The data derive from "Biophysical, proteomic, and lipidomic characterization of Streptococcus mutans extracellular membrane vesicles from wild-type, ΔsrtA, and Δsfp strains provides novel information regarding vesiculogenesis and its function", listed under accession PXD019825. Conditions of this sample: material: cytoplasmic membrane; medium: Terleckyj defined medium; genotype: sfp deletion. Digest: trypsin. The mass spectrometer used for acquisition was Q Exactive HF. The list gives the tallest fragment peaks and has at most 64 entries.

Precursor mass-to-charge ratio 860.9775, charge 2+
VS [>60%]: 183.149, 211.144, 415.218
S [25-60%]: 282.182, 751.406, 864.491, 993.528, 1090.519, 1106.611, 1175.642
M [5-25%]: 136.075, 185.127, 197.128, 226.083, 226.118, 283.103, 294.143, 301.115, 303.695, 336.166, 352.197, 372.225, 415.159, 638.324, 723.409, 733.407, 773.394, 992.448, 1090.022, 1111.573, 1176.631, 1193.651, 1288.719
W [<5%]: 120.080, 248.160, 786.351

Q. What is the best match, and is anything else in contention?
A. TLHTANLIEISIPIAD
Chance of being right: 0.99

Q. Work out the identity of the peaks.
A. 415.218: y4, 352.197: b3, 638.324: b6, 751.406: b7, 864.491: b8, 993.528: b9, 1106.611: b10, 1193.651: b11, 197.128: b2-H2O, 1175.642: b11-H2O, 1176.631: b11-NH3, 1288.719: b12-H2O, 723.409: a7, 183.149: internal IP-CO, 185.127: internal IA, 211.144: internal IP, 282.182: internal PIA